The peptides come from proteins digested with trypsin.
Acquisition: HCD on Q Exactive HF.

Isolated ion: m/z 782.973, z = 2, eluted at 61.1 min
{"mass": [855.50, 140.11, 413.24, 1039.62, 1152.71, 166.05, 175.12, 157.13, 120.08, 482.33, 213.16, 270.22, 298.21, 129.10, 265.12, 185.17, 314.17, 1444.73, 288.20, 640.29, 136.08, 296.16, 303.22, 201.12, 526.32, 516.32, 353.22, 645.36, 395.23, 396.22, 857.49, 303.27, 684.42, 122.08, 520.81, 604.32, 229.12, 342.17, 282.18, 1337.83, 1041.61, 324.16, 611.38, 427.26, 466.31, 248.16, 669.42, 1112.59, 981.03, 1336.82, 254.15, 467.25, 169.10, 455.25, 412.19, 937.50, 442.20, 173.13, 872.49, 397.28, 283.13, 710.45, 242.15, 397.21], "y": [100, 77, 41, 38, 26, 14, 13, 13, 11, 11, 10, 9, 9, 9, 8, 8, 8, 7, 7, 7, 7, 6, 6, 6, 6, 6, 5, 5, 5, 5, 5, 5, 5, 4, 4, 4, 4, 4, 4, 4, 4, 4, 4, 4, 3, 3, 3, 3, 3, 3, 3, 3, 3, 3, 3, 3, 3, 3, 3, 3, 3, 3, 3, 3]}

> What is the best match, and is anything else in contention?
VEK[Propionyl]LK[Propionyl]PLEVELR [90%]

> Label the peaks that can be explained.
mz,ion
175.12,y1
288.20,y2
516.32,y4
645.36,y5
855.50,y7
1039.62,y8
1152.71,y9
1336.82,y10
229.12,b2
413.24,b3
526.32,b4
710.45,b5
395.23,b3-18
396.22,b3-17
201.12,a2
270.22,internal-K[Propionyl]L-28
282.18,internal-K[Propionyl]P
296.16,internal-EK[Propionyl]-18
298.21,internal-K[Propionyl]L
314.17,internal-EK[Propionyl]
482.33,internal-K[Propionyl]LK[Propionyl]
611.38,internal-EK[Propionyl]LK[Propionyl]
1337.83,y10 iso1

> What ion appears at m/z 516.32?
The signal at m/z 516.32 is annotated y4: the last 4 residues (VELR), charge 1+.